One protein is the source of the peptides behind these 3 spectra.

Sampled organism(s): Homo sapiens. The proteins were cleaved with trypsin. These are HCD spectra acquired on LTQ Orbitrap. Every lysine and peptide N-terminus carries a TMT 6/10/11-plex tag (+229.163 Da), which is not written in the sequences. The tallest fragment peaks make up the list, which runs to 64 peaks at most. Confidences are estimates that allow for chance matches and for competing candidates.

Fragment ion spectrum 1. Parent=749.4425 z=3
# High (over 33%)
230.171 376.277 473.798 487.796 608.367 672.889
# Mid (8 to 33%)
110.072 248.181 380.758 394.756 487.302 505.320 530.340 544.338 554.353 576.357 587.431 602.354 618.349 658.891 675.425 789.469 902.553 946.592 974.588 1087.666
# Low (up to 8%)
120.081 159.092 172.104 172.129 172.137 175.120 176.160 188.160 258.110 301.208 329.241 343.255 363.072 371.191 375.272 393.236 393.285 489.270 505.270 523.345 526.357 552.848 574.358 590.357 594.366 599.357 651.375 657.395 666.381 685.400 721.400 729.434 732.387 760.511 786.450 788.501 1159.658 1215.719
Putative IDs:
1) KGGSWIQEINVAEK | 99%
Peak assignments:
159.092,W immonium
230.171,tag ion
258.110,int(QE)
371.191,int(IQE)
376.277,y(1)+
394.756,b(4)++
487.796,b(5)++
505.320,y(2)+
544.338,b(6)++
576.357,y(3)+
587.431,b(1)+
599.357,b(7)-H2O++
608.367,b(7)++
672.889,b(8)++
675.425,y(4)+
721.400,y(10)-NH3++
729.434,b(9)++
760.511,a(4)+
786.450,b(10)++
788.501,b(4)+
789.469,y(5)+
902.553,y(6)+
946.592,a(5)+
974.588,b(5)+
1087.666,b(6)+
1159.658,y(8)+
1215.719,b(7)+

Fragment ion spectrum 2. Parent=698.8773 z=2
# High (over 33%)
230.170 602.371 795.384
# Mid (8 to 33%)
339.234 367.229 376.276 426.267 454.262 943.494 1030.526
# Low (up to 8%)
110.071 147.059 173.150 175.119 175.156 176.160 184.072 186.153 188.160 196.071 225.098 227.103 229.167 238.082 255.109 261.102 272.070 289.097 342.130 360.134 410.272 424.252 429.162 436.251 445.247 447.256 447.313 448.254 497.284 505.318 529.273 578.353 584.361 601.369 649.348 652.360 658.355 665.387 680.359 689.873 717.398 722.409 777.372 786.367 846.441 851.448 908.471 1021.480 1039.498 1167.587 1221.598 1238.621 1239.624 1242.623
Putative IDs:
1) HSPEDPEK | 99%
Peak assignments:
110.071,H immonium
227.103,int(PE)
230.170,tag ion
339.234,a(1)+
342.130,int(PED)
367.229,b(1)+
376.276,y(1)+
426.267,a(2)+
429.162,int(SPED)
436.251,b(2)-H2O+
454.262,b(2)+
505.318,y(2)+
584.361,y(3)-H2O+
602.371,y(3)+
652.360,a(4)+
680.359,b(4)+
689.873,precursor-H2O++
717.398,y(4)+
777.372,b(5)-H2O+
795.384,b(5)+
846.441,y(5)+
943.494,y(6)+
1021.480,b(7)+
1030.526,y(7)+

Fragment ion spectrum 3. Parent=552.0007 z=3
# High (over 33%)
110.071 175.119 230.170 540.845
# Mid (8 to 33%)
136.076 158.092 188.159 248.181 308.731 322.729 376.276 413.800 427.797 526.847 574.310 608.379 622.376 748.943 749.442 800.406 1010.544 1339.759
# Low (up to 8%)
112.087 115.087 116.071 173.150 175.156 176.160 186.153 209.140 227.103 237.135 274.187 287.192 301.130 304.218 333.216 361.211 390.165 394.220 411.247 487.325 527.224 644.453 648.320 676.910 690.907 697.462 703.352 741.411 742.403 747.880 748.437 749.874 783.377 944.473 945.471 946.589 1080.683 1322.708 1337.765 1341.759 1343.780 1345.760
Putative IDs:
1) GKPLPEYHVR | 99%
Peak assignments:
110.071,H immonium
112.087,R-NH3 immonium
136.076,Y immonium
158.092,y(1)-NH3+
175.119,y(1)+
209.140,int(HV-CO)
227.103,int(PE)
230.170,tag ion
237.135,int(HV)
274.187,y(2)+
287.192,b(1)+
301.130,int(YH)
322.729,b(2)++
390.165,int(PEY)
394.220,y(3)-NH3+
411.247,y(3)+
427.797,b(4)++
527.224,int(PEYH)
540.845,b(6)++
574.310,y(4)+
622.376,b(7)++
644.453,b(2)+
690.907,b(8)++
703.352,y(5)+
783.377,y(6)-NH3+
800.406,y(6)+
1010.544,y(8)+
1080.683,b(6)+

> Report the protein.
DNA-dependent protein kinase catalytic subunit (PRKDC, P78527).